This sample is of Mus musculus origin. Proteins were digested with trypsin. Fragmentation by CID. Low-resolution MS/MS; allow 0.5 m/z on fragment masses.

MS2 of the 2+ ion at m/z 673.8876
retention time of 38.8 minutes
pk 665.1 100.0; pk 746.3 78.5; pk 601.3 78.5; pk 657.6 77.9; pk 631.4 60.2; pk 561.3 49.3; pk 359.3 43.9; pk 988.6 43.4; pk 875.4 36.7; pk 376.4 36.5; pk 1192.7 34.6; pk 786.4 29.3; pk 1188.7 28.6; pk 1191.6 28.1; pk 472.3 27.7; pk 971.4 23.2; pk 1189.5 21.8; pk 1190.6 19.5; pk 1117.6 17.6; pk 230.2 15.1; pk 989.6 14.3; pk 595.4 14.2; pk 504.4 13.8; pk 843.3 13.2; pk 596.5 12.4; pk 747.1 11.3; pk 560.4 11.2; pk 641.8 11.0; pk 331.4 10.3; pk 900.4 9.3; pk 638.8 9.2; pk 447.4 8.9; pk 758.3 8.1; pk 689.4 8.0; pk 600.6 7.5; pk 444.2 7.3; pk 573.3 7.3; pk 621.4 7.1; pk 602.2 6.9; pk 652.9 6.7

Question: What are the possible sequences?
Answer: (tmt)-ELEGQGGAK(tmt)
Est. probability: 0.99

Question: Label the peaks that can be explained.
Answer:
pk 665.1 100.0 [p-H2O²⁺]; pk 746.3 78.5 [y6]; pk 601.3 78.5 [b3]; pk 657.6 77.9 [unknown]; pk 631.4 60.2 [unknown]; pk 561.3 49.3 [y4]; pk 359.3 43.9 [b1]; pk 988.6 43.4 [y8]; pk 875.4 36.7 [y7]; pk 376.4 36.5 [y1]; pk 1192.7 34.6 [unknown]; pk 786.4 29.3 [b5]; pk 1188.7 28.6 [unknown]; pk 1191.6 28.1 [unknown]; pk 472.3 27.7 [b2]; pk 971.4 23.2 [b8]; pk 1189.5 21.8 [unknown]; pk 1190.6 19.5 [unknown]; pk 1117.6 17.6 [unknown]; pk 230.2 15.1 [unknown]; pk 989.6 14.3 [y8 13C]; pk 595.4 14.2 [unknown]; pk 504.4 13.8 [y3]; pk 843.3 13.2 [b6]; pk 596.5 12.4 [unknown]; pk 747.1 11.3 [unknown]; pk 560.4 11.2 [unknown]; pk 641.8 11.0 [unknown]; pk 331.4 10.3 [unknown]; pk 900.4 9.3 [b7]; pk 638.8 9.2 [unknown]; pk 447.4 8.9 [y2]; pk 758.3 8.1 [unknown]; pk 689.4 8.0 [y5]; pk 600.6 7.5 [unknown]; pk 444.2 7.3 [a2]; pk 573.3 7.3 [a3]; pk 621.4 7.1 [unknown]; pk 602.2 6.9 [b3 13C]; pk 652.9 6.7 [unknown]

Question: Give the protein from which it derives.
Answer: Thioredoxin domain-containing protein 11 (Txndc11, Q8K2W3), residues 894 to 902.

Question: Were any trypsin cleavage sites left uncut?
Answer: Missed cleavages: none.

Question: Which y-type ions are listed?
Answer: y1, y2, y3, y4, y5, y6, y7 and y8.